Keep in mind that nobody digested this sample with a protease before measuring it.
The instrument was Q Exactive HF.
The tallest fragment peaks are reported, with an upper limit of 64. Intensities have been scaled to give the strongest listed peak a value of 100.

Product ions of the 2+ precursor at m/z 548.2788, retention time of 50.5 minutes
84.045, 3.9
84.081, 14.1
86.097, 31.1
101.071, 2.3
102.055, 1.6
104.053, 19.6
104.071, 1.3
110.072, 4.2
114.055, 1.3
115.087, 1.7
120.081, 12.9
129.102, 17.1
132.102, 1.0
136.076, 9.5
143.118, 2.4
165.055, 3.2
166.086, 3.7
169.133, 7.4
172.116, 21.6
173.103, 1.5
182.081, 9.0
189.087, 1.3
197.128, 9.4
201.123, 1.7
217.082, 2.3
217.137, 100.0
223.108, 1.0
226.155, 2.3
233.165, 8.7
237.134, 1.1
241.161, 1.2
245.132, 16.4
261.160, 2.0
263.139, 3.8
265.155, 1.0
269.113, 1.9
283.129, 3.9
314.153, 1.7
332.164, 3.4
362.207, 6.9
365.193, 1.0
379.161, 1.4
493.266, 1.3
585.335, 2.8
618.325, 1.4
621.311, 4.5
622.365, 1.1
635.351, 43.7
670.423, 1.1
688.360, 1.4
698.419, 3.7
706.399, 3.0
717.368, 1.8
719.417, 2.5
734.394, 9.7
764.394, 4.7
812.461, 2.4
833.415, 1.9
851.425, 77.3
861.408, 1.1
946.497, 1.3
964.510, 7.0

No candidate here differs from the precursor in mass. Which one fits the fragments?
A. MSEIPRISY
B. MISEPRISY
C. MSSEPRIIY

The answer is MISEPRISY, option B. The matched b and y ions number 4 for A, 8 for B and 2 for C.

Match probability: 99%
Fragment assignments:
imm E-H2O 84.045
imm L/I 86.097
imm E 102.055
imm M 104.053
imm Y 136.076
y1 182.081
internal SE-CO 189.087
internal IS 201.123
internal SE 217.082
a2 217.137
b2 245.132
y2 269.113
b3-H2O 314.153
b3 332.164
y5-NH3 618.325
y5 635.351
y6 764.394
y7-H2O 833.415
y7 851.425
y8-H2O 946.497
y8 964.510